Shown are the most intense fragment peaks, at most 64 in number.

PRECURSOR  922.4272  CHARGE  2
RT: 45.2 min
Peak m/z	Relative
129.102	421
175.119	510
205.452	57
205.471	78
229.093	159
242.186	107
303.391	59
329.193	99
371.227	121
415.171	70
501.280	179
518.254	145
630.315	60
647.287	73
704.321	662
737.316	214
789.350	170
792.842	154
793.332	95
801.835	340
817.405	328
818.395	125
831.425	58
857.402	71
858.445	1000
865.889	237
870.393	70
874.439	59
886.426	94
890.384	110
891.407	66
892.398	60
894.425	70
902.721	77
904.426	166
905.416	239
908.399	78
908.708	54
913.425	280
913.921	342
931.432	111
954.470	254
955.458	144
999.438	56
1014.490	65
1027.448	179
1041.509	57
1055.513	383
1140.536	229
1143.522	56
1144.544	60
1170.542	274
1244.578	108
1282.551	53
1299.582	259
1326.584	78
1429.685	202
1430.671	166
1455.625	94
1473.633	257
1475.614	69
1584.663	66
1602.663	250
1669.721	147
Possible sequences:
1. LKEC(+71.04)EDTHLGEEVDR (90%)
Mods: propionamide on C4 | Monoisotopic mass: 1842.8418 Da | Precursor error: -1.1 ppm | Explained intensity: 58% | Bond coverage: 13 of 14 | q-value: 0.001 | Protein match: Nardilysin (NRDC, O43847) | Order taken from the database: V13-D14
Identified fragments:
175.119	y1
242.186	b2
371.227	b3
518.254	y4
647.287	y5
704.321	y6
737.316	y12²⁺
789.350	b6
792.842	y13-H2O²⁺
793.332	y13-NH3²⁺
801.835	y13²⁺
817.405	y7
865.889	y14²⁺
890.384	b7
913.425	prec-H2O²⁺
913.921	prec-NH3²⁺
954.470	y8
1027.448	b8
1055.513	y9
1140.536	b9
1170.542	y10
1282.551	y11-NH3
1299.582	y11
1326.584	b11
1455.625	b12
1473.633	y12
1584.663	y13-H2O
1602.663	y13
1669.721	b14

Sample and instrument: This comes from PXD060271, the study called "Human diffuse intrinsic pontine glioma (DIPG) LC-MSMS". Species of origin: Homo sapiens. Enzyme: trypsin. The instrument was Q Exactive HF, and the fragmentation method was HCD.